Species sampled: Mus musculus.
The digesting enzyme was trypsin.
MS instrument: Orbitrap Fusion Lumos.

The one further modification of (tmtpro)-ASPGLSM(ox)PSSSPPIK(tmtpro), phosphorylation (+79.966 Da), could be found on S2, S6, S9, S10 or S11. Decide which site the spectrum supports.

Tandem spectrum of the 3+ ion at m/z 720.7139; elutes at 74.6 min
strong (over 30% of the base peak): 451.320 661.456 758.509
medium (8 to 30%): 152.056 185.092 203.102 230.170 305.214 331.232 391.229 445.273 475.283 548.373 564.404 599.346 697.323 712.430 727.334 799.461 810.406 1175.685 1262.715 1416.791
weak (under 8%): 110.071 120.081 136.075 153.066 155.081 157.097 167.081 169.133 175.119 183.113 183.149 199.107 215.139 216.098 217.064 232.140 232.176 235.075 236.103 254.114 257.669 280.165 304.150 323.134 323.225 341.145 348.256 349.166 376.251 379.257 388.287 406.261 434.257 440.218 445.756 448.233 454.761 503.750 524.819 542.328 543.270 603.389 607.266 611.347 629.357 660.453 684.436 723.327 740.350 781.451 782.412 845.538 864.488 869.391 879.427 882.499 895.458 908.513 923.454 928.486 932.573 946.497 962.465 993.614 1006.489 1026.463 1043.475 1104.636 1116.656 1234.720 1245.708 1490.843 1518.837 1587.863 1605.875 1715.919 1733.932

Site assignment: S2 ((tmtpro)-AS(ph)PGLSM(ox)PSSSPPIK(tmtpro)). Placement on S2 fits b4 at 697.323 and b5 at 810.406; placement on S6 does not. For b4 at 697.323, b5 at 810.406 and y8 at 1116.656, S2 gives a match and placement on S9 gives none. A modification at S2 accounts for b4 at 697.323, b5 at 810.406 and y6 at 932.573, whereas one at S10 does not.

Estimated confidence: almost certain, 99%
Assignments:
m/z 451.320: y1 +K(tmtpro)
m/z 564.404: y2 +I
m/z 661.456: y3 +P
m/z 331.232: y3²⁺
m/z 758.509: y4 +P
m/z 845.538: y5 +S
m/z 932.573: y6 +S
m/z 1116.656: y8 +PS
m/z 376.251: b1 +(tmtpro)-A
m/z 697.323: b4 +S(ph)PG
m/z 810.406: b5 +L
m/z 445.273: b2-H3PO4
m/z 542.328: b3-H3PO4
m/z 599.346: b4-H3PO4
m/z 712.430: b5-H3PO4
m/z 799.461: b6-H3PO4
m/z 879.427: b6-H2O
m/z 946.497: b7-H3PO4
m/z 1026.463: b7-H2O
m/z 348.256: a1
m/z 782.412: a5
m/z 155.081: PG internal
m/z 157.097: PS-CO internal
m/z 167.081: PS-H2O internal
m/z 185.092: PS internal
m/z 217.064: SM(ox)-H2O internal
m/z 235.075: SM(ox) internal
m/z 305.214: whole tag